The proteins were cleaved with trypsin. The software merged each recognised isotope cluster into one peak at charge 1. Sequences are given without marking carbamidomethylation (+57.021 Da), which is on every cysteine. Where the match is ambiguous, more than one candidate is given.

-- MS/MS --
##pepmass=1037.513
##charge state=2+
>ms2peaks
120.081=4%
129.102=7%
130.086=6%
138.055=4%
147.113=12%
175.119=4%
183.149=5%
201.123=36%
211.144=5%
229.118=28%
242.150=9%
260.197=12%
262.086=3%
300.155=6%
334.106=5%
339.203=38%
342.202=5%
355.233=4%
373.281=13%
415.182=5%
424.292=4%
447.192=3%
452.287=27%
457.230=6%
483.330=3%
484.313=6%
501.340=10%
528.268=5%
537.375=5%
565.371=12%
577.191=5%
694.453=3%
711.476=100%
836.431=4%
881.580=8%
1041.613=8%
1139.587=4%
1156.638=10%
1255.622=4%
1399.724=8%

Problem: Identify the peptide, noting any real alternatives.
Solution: {"DILDAM(+15.99)NEDCGIPLQLLK": "secure, 99%"}

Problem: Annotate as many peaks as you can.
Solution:
  129.102 y1-H2O
  130.086 y1-NH3
  147.113 y1
  183.149 internal-IP-CO
  201.123 a2
  211.144 internal-IP
  229.118 b2
  242.150 internal-LQ
  260.197 y2
  262.086 internal-M(+15.99)N
  300.155 internal-LDA
  334.106 internal-DAM(+15.99)
  339.203 internal-PLQ
  342.202 b3
  355.233 internal-LQL
  373.281 y3
  447.192 internal-LDAM(+15.99)
  452.287 internal-IPLQ
  457.230 b4
  483.330 y4-H2O
  484.313 y4-NH3
  501.340 y4
  528.268 b5
  565.371 internal-PLQLL
  694.453 y6-NH3
  711.476 y6
  881.580 y8
  1041.613 y9
  1156.638 y10
  1399.724 y12

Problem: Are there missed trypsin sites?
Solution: It has none.

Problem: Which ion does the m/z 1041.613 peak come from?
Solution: The peak at m/z 1041.613 comes from y9, that is, the last 9 residues (CGIPLQLLK), charge 1+.